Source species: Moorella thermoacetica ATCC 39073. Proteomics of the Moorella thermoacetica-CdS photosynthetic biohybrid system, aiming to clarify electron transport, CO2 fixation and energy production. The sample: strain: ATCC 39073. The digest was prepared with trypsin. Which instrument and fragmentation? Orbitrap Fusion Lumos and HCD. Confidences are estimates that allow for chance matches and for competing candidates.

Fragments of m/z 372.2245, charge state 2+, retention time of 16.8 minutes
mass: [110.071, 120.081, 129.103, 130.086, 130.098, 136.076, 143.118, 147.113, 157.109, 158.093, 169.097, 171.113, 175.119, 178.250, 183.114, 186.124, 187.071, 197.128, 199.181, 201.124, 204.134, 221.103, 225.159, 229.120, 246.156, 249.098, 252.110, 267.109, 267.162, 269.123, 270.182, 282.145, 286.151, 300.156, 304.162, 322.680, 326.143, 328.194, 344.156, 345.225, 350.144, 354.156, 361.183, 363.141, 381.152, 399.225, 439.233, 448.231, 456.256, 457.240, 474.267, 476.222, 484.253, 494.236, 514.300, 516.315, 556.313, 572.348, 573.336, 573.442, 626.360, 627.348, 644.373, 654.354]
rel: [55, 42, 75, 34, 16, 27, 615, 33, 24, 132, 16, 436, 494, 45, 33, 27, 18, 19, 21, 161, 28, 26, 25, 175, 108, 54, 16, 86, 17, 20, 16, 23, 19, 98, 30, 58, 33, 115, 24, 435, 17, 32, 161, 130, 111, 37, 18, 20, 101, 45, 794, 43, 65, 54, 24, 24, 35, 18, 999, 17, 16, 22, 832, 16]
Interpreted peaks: a2 (143.118), y1-H2O (157.109), y1-NH3 (158.093), b2 (171.113), y1 (175.119), VE-CO internal (201.124), VE internal (229.120), y2 (246.156), b3 (270.182), AVE-H2O internal (282.145), AVE internal (300.156), y3 (345.225), b4 (399.225), y4-H2O (456.256), y4-NH3 (457.240), y4 (474.267), y5-NH3 (556.313), y5 (573.336), y6-H2O (626.360), y6-NH3 (627.348), y6 (644.373)
Proposed sequence: VAVEVAR (prob. 99%)
Chemical formula: C32H58N10O10
Share of listed intensity explained: 76%
Cleavages seen: 6 of 6
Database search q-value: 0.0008
Observed mass: 742.434 Da
Residues the ladder does not order: none